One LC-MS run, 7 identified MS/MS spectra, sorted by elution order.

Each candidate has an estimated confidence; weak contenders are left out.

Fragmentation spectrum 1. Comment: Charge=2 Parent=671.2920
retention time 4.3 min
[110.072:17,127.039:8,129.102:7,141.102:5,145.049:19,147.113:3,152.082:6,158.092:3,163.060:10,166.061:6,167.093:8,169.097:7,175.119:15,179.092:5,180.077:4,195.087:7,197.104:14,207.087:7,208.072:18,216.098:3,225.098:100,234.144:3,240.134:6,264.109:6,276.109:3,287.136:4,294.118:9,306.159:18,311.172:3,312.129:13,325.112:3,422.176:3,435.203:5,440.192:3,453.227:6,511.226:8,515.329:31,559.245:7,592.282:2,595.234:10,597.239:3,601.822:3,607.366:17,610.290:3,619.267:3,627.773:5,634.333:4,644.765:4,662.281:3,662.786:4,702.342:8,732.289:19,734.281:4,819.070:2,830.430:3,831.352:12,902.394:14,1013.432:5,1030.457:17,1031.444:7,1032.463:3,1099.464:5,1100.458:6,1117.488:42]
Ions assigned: 175.119 (y1 +R), 306.159 (y2 +M), 435.203 (y3 +E), 595.234 (y4 +C[Carbamidomethyl]), 732.289 (y5 +H), 831.352 (y6 +V), 902.394 (y7 +A), 1030.457 (y8 +Q), 1117.488 (y9 +S), 559.245 (y9²⁺), 627.773 (y10²⁺ +H), 225.098 (b2 +SH), 312.129 (b3 +S), 440.192 (b4 +Q), 511.226 (b5 +A), 610.290 (b6 +V), 158.092 (y1-NH3), 1013.432 (y8-NH3), 1099.464 (y9-H2O), 1100.458 (y9-NH3), 619.267 (y10-NH3²⁺), 207.087 (b2-H2O), 294.118 (b3-H2O), 422.176 (b4-H2O), 592.282 (b6-H2O), 197.104 (a2), 662.281 (precursor-H2O²⁺), 662.786 (precursor-NH3²⁺), 216.098 (internal SQ), 287.136 (internal SQA), 110.072 (immonium H)
Peptide: SHSQAVHC[Carbamidomethyl]EMR - 99%
Modifications: carbamidomethylation on C8; Molecular formula: C52H84N20O18S2; Precursor mass error: -1.4 ppm; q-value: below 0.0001; Measured neutral mass: 1340.569 Da

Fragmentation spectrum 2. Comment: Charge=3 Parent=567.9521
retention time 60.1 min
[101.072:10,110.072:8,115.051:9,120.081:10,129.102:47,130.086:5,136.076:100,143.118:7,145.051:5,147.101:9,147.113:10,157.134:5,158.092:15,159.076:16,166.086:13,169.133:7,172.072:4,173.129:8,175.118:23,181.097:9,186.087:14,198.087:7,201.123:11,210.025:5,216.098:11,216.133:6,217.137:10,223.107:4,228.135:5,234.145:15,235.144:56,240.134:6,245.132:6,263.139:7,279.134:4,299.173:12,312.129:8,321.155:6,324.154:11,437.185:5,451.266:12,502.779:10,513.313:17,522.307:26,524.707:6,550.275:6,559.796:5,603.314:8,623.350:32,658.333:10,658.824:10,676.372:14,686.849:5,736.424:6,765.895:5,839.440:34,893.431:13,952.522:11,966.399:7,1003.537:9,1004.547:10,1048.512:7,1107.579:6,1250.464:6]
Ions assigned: 175.118 (y1 +R), 451.266 (y3 +LY), 522.307 (y4 +A), 623.350 (y5 +T), 736.424 (y6 +L), 1107.579 (y11), 686.849 (y14²⁺ +AGH), 765.895 (y16²⁺ +GT), 115.051 (b2 +GG), 172.072 (b3 +G), 966.399 (b13), 158.092 (y1-NH3), 321.155 (y2-NH3), 312.129 (b5-H2O), 186.087 (internal GGA), 198.087 (internal GGT-H2O), 216.098 (internal GGT), 110.072 (immonium H), 136.076 (immonium Y)
Peptide: GGGGTAGHGGAADLTALYR - 99%
Modifications: none; Molecular formula: C71H112N24O25; Precursor mass error: +6.7 ppm; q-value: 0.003; Measured neutral mass: 1700.834 Da

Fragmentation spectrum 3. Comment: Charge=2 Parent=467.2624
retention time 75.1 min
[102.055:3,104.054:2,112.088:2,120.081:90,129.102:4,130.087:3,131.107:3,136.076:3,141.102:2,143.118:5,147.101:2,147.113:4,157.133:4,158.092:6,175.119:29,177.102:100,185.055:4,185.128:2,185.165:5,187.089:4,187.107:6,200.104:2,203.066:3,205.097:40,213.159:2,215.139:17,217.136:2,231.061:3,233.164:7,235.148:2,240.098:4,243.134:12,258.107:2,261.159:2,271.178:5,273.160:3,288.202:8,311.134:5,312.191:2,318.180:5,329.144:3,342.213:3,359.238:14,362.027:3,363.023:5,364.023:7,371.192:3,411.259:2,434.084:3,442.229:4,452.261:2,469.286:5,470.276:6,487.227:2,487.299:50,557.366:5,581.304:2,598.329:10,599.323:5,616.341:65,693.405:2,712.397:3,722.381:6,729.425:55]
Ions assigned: 175.119 (y1 +R), 288.202 (y2 +L), 359.238 (y3 +A), 487.299 (y4 +Q), 616.341 (y5 +E), 729.425 (y6 +L), 205.097 (b2 +GF), 318.180 (b3 +L), 158.092 (y1-NH3), 271.178 (y2-NH3), 342.213 (y3-NH3), 469.286 (y4-H2O), 470.276 (y4-NH3), 598.329 (y5-H2O), 712.397 (y6-NH3), 187.089 (b2-H2O), 177.102 (a2), 157.133 (internal AL-CO), 185.128 (internal AL), 200.104 (internal QA), 215.139 (internal LE-CO), 233.164 (internal FL-CO), 240.098 (internal EQ-H2O), 243.134 (internal LE), 258.107 (internal EQ), 261.159 (internal FL), 311.134 (internal EQA-H2O), 329.144 (internal EQA), 371.192 (internal LEQ), 442.229 (internal LEQA), 102.055 (immonium E), 112.088 (immonium R-NH3), 120.081 (immonium F)
Peptide: GFLEQALR - 99%
Modifications: none; Molecular formula: C42H68N12O12; Precursor mass error: +2.4 ppm; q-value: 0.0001; Measured neutral mass: 932.510 Da

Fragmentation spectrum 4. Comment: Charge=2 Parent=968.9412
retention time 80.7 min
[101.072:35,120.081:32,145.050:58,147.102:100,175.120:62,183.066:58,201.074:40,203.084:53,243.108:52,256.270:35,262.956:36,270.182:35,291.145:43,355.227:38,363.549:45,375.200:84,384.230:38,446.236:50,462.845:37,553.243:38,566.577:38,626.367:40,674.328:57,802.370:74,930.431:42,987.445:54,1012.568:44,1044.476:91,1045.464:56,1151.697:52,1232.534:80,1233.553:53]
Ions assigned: 375.200 (y5), 446.236 (y6 +A), 674.328 (y9 +GGN), 802.370 (y11 +GA), 930.431 (y13 +GA), 987.445 (y14 +G), 1044.476 (y15 +G), 1232.534 (y17 +GM), 203.084 (b2 +MA), 243.108 (internal GNA), 101.072 (immonium Q), 120.081 (immonium F)
Peptide: MALQNFGMGGGAGAGGNAGGGGK - 90%
Modifications: none; Molecular formula: C78H125N27O27S2; Precursor mass error: -0.1 ppm; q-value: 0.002; Measured neutral mass: 1935.868 Da

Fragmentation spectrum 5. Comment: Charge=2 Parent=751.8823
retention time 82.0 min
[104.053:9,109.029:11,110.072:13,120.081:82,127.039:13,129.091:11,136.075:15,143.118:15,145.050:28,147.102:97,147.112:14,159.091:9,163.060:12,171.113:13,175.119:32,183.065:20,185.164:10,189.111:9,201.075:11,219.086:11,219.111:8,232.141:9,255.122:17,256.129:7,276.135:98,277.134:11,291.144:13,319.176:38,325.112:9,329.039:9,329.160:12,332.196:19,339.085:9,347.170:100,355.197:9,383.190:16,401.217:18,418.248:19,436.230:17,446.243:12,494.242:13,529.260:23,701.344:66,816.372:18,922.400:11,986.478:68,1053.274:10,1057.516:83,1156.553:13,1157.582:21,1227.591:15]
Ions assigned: 175.119 (y1 +R), 232.141 (y2 +G), 436.230 (y4 +GF), 701.344 (y6 +HQ), 816.372 (y7 +D), 986.478 (y9 +GI), 1057.516 (y10 +A), 529.260 (y10²⁺), 276.135 (b3 +AGF), 347.170 (b4 +A), 446.243 (b5 +V), 329.160 (b4-H2O), 319.176 (a4), 143.118 (internal AV-CO), 171.113 (internal AV), 219.111 (internal FA), 110.072 (immonium H), 120.081 (immonium F)
Peptide: AGFAVAGIDHQGFGR - 99%
Modifications: none; Molecular formula: C67H99N21O19; Precursor mass error: +4.9 ppm; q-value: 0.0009; Measured neutral mass: 1501.750 Da

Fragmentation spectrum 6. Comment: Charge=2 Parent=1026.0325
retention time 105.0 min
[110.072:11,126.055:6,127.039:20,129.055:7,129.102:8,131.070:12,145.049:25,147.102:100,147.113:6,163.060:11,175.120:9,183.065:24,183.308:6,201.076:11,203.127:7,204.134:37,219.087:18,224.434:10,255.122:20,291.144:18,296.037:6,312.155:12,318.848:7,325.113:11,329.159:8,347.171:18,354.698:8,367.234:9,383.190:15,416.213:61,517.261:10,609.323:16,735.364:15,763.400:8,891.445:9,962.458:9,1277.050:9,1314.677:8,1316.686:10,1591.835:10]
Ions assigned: 147.113 (y1 +K), 204.134 (y2 +G), 416.213 (y4 +PD), 517.261 (y5 +T), 735.364 (y7 +AF), 891.445 (y9 +GV), 962.458 (b9), 609.323 (b12²⁺ +VVG), 1316.686 (b13 +V), 129.102 (y1-H2O), 312.155 (b3-H2O), 110.072 (immonium H)
Peptide: DTLIGHTSHVVGVAFTPDGK - 90%
Modifications: none; Molecular formula: C91H143N25O29; Precursor mass error: +1.0 ppm; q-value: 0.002; Measured neutral mass: 2050.050 Da

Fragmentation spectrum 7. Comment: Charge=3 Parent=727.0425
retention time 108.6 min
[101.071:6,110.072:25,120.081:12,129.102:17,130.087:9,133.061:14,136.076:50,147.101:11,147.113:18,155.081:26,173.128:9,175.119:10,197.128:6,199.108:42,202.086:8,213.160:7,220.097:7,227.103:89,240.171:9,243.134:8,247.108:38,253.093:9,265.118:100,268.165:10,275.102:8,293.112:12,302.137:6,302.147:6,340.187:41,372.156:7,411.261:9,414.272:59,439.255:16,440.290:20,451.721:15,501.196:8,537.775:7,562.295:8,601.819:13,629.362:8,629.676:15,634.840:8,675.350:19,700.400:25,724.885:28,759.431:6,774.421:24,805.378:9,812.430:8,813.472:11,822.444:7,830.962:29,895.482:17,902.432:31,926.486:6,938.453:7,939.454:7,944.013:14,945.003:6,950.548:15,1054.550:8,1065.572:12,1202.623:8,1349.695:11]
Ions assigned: 147.113 (y1 +K), 414.272 (y4 +PGI), 629.362 (y6 +SQ), 700.400 (y7 +A), 950.548 (y9 +HI), 1065.572 (y10 +D), 1202.623 (y11 +H), 601.819 (y11²⁺), 1349.695 (y12 +F), 675.350 (y12²⁺), 724.885 (y13²⁺ +V), 774.421 (y14²⁺ +V), 830.962 (y15²⁺ +L), 895.482 (y16²⁺ +E), 944.013 (y17²⁺ +P), 629.676 (y17³⁺), 293.112 (b2 +EY), 129.102 (y1-H2O), 130.087 (y1-NH3), 822.444 (y15-NH3²⁺), 275.102 (b2-H2O), 372.156 (b3-H2O), 501.196 (b4-H2O), 265.118 (a2), 155.081 (internal PG), 199.108 (internal PE-CO), 213.160 (internal LV), 227.103 (internal PE), 243.134 (internal EL), 253.093 (internal HD), 268.165 (internal PGI), 340.187 (internal PEL), 439.255 (internal PELV), 101.071 (immonium Q), 110.072 (immonium H), 120.081 (immonium F), 136.076 (immonium Y)
Peptide: EYPELVVFHDHIASQPGIK - 99%
Modifications: none; Molecular formula: C101H151N25O29; Precursor mass error: -2.4 ppm; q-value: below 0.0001; Measured neutral mass: 2178.106 Da

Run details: Sample species: Chlamydomonas reinhardtii. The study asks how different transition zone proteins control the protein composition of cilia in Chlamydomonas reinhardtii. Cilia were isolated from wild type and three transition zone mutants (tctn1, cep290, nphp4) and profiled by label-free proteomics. Recorded for this sample: strain: 21gr (CC-1690, mt+); genotype: wild type; material: cilia. Protein digestion was performed with trypsin. How were the spectra acquired? On Q Exactive HF, using HCD.